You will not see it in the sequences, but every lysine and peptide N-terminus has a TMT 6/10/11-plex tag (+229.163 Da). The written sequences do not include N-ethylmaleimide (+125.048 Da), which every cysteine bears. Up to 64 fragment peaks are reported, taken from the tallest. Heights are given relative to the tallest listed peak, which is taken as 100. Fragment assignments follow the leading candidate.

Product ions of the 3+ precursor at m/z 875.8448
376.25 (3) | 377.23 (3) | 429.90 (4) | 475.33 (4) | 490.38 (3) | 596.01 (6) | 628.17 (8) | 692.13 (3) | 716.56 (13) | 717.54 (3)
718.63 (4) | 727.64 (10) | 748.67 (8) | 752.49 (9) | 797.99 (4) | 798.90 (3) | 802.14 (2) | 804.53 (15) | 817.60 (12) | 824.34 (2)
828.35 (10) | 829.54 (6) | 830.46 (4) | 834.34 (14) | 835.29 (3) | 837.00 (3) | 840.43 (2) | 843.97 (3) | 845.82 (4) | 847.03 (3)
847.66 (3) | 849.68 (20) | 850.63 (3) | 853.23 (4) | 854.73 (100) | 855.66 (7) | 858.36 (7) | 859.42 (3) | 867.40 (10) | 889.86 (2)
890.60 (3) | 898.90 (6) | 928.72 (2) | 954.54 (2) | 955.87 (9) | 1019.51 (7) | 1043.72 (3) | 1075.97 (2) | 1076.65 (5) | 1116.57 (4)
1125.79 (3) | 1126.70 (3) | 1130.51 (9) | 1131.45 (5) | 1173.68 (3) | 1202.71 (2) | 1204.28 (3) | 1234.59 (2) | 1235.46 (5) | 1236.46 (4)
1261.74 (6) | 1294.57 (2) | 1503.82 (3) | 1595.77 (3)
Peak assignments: y1 at 376.25, b4^2 at 429.90, y2 at 475.33, y4 at 716.56, y4 13C at 717.54, b9^2 at 727.64, b11^2 at 849.68, b12^2 at 898.90, y6 at 928.72, b13^2 at 955.87, b14^2 at 1019.51, y7 at 1043.72, b15^2 at 1075.97, b16^2 at 1125.79
ID: VGKDHTLEDEDVIQIVK
Match confidence: 99%
PTMs: only the fixed ones | Molecular formula: C108[13C]12H200N25[15N]3O36 | Calculated mass: 2624.4994 Da | Mass error: +5.0 ppm | Explained intensity: 21% | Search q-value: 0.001 | Source protein: Developmentally-regulated GTP-binding protein 1 (Drg1, P32233) | Location: 350-366 | Protein's organism: Mus musculus | Residues the ladder does not order: V1-D4, H5-D9

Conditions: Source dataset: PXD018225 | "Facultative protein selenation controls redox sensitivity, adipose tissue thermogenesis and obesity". The sample was taken from Mus musculus. Protease for the digest: trypsin. Setup: LTQ Orbitrap Velos, CID. Fragment masses are of low resolution, good to about 0.5 m/z.